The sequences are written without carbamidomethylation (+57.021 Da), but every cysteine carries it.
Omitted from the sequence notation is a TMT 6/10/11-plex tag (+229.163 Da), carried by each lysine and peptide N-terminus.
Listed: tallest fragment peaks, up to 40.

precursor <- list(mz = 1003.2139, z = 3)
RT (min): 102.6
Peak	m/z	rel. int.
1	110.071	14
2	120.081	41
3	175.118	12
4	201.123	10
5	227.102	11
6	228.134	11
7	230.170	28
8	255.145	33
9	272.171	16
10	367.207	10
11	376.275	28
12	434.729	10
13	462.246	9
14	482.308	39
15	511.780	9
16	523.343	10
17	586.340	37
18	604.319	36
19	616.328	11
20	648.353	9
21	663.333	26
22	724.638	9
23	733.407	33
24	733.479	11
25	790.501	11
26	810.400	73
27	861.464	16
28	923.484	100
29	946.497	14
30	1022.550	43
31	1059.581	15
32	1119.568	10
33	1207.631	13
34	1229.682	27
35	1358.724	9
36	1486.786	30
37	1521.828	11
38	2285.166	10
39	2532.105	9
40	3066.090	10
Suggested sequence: QDIFQEQLAAIPEFMNLGPLFK
Estimated confidence: probable
Molecular formula: C135[13C]8H221N29[15N]2O37S
Theoretical neutral mass: 3006.6294 Da
Mass error: -3.2 ppm
Share of listed intensity explained: 26%
Cleavages seen: 8 of 21
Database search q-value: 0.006
Species: Mus musculus
Measured neutral mass: 3006.620 Da
Order not shown by the fragments: Q1-I3, E6-I11, P12-L17, P19-L20
Fragment matches: 120.081: imm(F) | 230.170: intact tag | 376.275: y1 | 523.343: y2 | 586.340: b3 | 733.407: b4 | 733.479: y4 | 790.501: y5 | 861.464: b5 | 1521.828: y11
Probable co-eluting peptide: GMGSTFIVQGVTLGAEGIISEFTPLPR (3+), giving 175.118: y1 | 272.171: y2 | 482.308: y4 | 663.333: b5 | 810.400: b6 | 923.484: b7 | 946.497: y8 | 1022.550: b8 | 1059.581: y9 | 1207.631: b10 | 1229.682: y11 | 1358.724: y12 | 1486.786: y14

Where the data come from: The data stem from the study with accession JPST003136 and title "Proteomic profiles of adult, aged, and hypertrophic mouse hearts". In terms of species, the sample is from Mus musculus. Experimental condition: strain: C57BL/6J; material: heart left ventricle. Digested with trypsin. Spectra were acquired by HCD fragmentation; the instrument was Q Exactive.